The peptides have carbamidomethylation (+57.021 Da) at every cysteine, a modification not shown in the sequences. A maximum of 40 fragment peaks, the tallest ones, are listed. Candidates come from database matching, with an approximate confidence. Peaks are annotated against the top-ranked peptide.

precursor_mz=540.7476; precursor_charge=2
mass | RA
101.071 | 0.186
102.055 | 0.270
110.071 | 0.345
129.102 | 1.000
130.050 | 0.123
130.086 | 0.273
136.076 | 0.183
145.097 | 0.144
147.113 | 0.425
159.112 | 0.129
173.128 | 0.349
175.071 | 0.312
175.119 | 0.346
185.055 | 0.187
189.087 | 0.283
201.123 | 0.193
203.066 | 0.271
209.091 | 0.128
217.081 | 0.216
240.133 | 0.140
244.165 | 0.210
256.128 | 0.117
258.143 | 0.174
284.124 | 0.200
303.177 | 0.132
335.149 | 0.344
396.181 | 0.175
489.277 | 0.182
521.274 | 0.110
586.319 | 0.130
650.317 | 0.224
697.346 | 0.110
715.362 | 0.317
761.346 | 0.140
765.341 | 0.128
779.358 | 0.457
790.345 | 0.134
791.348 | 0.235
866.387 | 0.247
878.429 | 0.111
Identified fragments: y1 +K = 147.113 | y4 +NM[Oxidation]L = 521.274 | y5 +E = 650.317 | y6 +E = 779.358 | y7 +V = 878.429 | b2 +DS = 203.066 | y1-H2O = 129.102 | y1-NH3 = 130.086 | y5-CH4SO = 586.319 | y6-CH4SO = 715.362 | y6-H2O = 761.346 | b2-H2O = 185.055 | b3-H2O = 284.124 | a2 = 175.071 | imm E = 102.055
First choice: DSVEENM[Oxidation]LK [very strong, 99%]
Modifications: oxidation on M7 | Chemical formula: C43H73N11O19S | Calculated monoisotopic mass: 1079.4805 Da | Intensity explained: 47% | Backbone bonds with an ion: 5 of 8 | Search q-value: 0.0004 | Protein match: Helicase-like transcription factor (HLTF, Q14527) | Organism: Homo sapiens | Neutral mass: 1079.481 Da | Residues the ladder does not order: D1-S2, N6-L8

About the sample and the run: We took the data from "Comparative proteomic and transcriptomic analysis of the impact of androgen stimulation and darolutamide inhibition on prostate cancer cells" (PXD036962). The sample comes from Homo sapiens. The sample: strain: VCaP; material: prostate cancer cell line. Protein digestion was performed with trypsin. These are HCD spectra acquired on Q Exactive Plus.